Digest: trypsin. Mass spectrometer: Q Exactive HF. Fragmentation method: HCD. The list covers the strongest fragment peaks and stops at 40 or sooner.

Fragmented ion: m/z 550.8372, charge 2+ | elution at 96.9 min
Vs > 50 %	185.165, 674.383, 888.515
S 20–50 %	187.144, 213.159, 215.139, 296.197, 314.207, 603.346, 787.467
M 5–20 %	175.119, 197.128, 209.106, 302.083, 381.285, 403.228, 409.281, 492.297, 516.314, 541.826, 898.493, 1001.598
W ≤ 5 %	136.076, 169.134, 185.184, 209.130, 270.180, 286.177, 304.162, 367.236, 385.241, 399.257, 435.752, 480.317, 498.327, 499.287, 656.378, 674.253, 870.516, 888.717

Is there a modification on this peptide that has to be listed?
None.

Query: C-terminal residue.
Arginine, R.

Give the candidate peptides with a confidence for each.
- VLTLASLVER (almost certain)

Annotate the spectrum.
y8 = 888.515 | y6 = 674.383 | a2 = 185.165 | b2 = 213.159 | y5 = 603.346 | internal LT-CO = 187.144 | y7 = 787.467 | b3-H2O = 296.197 | b3 = 314.207 | internal LT = 215.139 | y1 = 175.119 | precursor-H2O^2+ = 541.826 | y3 = 403.228 | y9-H2O^2+ = 492.297 | y9 = 1001.598 | y4 = 516.314 | b4-H2O = 409.281 | internal LT-H2O = 197.128 | internal TLA = 286.177 | y2 = 304.162 | internal LASL = 385.241 | b5-H2O = 480.317 | internal LTLA = 399.257 | y8-H2O^2+ = 435.752 | y4-NH3 = 499.287 | b5 = 498.327 | y6-H2O = 656.378

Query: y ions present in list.
y1, y2, y3, y4, y5, y6, y7, y8 and y9.